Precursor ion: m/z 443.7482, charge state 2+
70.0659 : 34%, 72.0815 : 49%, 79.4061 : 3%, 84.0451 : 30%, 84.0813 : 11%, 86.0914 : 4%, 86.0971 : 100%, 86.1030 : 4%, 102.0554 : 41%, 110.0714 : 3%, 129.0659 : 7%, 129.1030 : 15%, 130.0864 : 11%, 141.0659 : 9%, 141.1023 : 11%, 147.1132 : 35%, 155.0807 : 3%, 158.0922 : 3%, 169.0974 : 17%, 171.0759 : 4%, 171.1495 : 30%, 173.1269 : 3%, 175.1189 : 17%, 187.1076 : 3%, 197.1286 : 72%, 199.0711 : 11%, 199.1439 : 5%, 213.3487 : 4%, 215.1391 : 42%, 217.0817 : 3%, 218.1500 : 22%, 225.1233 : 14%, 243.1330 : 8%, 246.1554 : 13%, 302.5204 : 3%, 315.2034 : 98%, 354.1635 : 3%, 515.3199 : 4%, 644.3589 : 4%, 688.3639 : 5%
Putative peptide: ELESIPAK - firm
Modifications: none; Share of listed intensity explained: 68%; Bonds covered: 5 of 7; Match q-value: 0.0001; Residues whose order the peaks leave open: E1-L2, S4-I5
Peak labels:
y1: 147.1132
y2: 218.1500
y3: 315.2034
y5: 515.3199
y6: 644.3589
b2: 243.1330
y1-H2O: 129.1030
y1-NH3: 130.0864
b2-H2O: 225.1233
b3-H2O: 354.1635
a1: 102.0554
a2: 215.1391
int(PA-CO): 141.1023
int(PA): 169.0974
int(ES-H2O): 199.0711
int(ES): 217.0817
imm(P): 70.0659
imm(E-H2O): 84.0451
imm(K-NH3): 84.0813
imm(L/I): 86.0971

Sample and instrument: The sample was obtained from Microbacterium sp. LEw-1055. Protein cleavage by trypsin. Mass spectrometer used: Q Exactive HF.